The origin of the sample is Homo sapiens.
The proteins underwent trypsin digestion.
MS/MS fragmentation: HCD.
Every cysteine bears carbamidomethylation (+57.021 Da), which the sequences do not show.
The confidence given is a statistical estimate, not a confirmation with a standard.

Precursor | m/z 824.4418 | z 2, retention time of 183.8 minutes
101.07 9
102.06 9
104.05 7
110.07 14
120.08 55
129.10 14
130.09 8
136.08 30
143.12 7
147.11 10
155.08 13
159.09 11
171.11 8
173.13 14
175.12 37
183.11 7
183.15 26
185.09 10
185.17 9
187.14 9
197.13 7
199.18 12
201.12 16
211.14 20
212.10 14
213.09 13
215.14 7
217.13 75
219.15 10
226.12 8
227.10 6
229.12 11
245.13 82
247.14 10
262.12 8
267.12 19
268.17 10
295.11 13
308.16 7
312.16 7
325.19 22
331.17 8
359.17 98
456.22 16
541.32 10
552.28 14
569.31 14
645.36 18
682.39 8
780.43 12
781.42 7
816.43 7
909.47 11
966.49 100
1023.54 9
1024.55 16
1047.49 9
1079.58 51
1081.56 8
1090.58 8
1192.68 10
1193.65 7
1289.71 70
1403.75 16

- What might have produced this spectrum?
  PFNPLLGETYELVR
Probability: 99%

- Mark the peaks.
  - y1, 175.12
- y6, 780.43
- y7, 909.47
- y8, 966.49
- y9, 1079.58
- y11, 1289.71
- y11^2, 645.36
- y12, 1403.75
- b2, 245.13
- b3, 359.17
- b4, 456.22
- b5, 569.31
- b6, 682.39
- b5-NH3, 552.28
- a2, 217.13
- a3, 331.17
- a5, 541.32
- internal-LG-CO, 143.12
- internal-LG, 171.11
- internal-PL-CO, 183.15
- internal-PL, 211.14
- internal-NP, 212.10
- internal-FN, 262.12
- internal-NPL, 325.19
- imm. E, 102.06
- imm. F, 120.08
- imm. Y, 136.08

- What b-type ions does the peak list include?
  b2, b3, b4, b5 and b6.

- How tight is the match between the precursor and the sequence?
  The deviation from the calculated m/z of 824.4407 is +1.4 ppm.

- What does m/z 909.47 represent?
  The ion y7 gives the peak at m/z 909.47; it corresponds to the last 7 residues (ETYELVR), charge 1+.